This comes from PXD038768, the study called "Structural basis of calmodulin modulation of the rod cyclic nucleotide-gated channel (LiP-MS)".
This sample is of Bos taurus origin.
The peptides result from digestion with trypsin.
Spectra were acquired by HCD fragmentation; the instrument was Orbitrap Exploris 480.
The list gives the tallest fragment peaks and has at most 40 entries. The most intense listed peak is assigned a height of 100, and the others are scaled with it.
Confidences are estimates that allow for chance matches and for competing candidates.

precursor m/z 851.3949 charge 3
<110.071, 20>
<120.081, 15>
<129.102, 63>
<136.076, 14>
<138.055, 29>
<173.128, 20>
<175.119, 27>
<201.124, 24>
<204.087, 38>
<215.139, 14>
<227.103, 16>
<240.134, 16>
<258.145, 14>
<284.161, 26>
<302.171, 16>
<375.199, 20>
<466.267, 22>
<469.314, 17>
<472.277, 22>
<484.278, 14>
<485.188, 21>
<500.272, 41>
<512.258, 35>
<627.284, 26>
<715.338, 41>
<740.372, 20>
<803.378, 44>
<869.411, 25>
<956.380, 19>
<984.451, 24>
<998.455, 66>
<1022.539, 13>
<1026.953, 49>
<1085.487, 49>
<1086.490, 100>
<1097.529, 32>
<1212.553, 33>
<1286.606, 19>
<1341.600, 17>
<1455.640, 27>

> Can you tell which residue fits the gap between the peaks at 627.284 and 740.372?
The spacing of 113.088 matches leucine or isoleucine (L/I), whose residue mass is 113.084.

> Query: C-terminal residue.
Arginine [R].

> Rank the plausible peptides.
KEEIPEEELNEDVEEIDHAER (confidence 0.99)

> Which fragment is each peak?
immonium H	110.071
y1	175.119
int. PE	227.103
b2-H2O	240.134
b2	258.145
y3	375.199
a4	472.277
int. PEEE	485.188
b4	500.272
y4	512.258
y5	627.284
y6	740.372
y7	869.411
b8	984.451
y8	998.455
y17 2+	1026.953
b9	1097.529
y10	1212.553
y11	1341.600
b12	1455.640